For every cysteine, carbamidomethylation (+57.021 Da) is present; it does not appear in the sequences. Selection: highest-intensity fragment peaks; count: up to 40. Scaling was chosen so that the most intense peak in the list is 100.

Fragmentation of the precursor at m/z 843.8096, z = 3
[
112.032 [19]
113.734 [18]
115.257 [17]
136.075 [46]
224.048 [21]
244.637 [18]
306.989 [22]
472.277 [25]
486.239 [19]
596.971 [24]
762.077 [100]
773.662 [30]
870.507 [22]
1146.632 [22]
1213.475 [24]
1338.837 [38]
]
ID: DDLPTIPLLQQQALLLGEVPDLK
Match confidence: tentative, 60%
Other possibilities: -
Measured neutral mass: 2528.407 Da
Fragment annotation:
mz,ion
472.277,y4
870.507,y8

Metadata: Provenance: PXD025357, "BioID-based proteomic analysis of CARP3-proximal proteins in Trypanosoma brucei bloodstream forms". The analysed material came from Trypanosoma brucei. Sample conditions: material: cells; time: bloodstream form. The peptides result from digestion with trypsin. Instrument used: Q Exactive. Peaks come from MaxQuant's processed lists, in which most multiply charged fragments are given as 1+.